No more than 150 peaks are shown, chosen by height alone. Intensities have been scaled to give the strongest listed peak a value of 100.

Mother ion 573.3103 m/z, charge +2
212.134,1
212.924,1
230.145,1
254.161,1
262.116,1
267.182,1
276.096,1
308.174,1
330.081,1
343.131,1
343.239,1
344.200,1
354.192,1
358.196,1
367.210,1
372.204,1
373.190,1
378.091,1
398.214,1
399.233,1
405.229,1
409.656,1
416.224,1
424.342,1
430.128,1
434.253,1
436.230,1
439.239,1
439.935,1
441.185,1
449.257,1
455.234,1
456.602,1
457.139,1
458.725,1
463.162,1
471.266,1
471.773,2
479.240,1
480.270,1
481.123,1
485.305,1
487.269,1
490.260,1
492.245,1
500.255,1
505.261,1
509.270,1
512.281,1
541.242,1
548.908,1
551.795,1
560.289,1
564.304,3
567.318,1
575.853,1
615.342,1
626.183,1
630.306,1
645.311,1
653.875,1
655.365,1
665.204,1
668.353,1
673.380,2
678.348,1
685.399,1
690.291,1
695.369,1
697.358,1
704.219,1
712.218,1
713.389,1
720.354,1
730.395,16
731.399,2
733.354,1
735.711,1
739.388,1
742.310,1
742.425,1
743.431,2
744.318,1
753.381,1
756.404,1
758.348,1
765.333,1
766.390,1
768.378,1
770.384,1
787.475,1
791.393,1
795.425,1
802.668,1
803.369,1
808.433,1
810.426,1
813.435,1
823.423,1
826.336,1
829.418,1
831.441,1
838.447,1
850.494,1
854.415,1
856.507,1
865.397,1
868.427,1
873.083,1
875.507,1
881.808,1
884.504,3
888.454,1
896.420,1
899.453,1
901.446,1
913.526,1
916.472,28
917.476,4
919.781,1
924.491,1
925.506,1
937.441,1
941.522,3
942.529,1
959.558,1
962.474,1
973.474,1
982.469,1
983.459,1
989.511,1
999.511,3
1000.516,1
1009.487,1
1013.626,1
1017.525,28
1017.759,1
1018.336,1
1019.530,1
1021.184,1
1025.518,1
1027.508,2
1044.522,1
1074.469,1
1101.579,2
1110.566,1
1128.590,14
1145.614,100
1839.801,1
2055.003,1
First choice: KTWGLRAAGW
Match confidence: 99%
Elemental formula: C54H80N16O12; Calculated monoisotopic mass: 1144.6142 Da; Precursor error: -7.1 ppm; Cleavages seen: 8 of 9; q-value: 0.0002; Observed mass: 1144.606 Da; Order taken from the database: none
Ion assignments:
212.134	b2-H2O
230.145	b2
262.116	y2
398.214	b3-H2O
416.224	b3
455.234	b4-H2O
471.266	b9(2+)
500.255	y9-H2O(2+)
509.270	y9(2+)
560.289	y5
564.304	prec-H2O(2+)
673.380	y6
730.395	y7
731.399	y7 iso1
742.425	b6
856.507	a8
884.504	b8
899.453	y8-NH3
913.526	a9
916.472	y8
917.476	y8 iso1
924.491	b9-NH3
925.506	b9-NH3 iso1
941.522	b9
942.529	b9 iso1
999.511	y9-H2O
1000.516	y9-H2O iso1
1017.525	y9
1145.614	prec

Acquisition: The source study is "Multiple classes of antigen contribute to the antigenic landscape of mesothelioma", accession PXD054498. The sample was sourced from Homo sapiens. Pleural effusion cells lysed; HLA class I complexes immunoprecipitated with W6/32 on Protein A resin, eluted with 10% acetic acid, filtered through a 5 kDa cutoff; Evosep One Whisper 20 SPD, timsTOF Pro 2 DDA with iRT peptides. Recorded for this sample: material: pleural effusion cells; clinical group: epithelioid malignant pleural mesothelioma; extract: HLA class I peptides (W6/32 immunoprecipitation). Take into account that no protease digestion was applied to these peptides. MS used: Bruker Daltonics timsTOF series.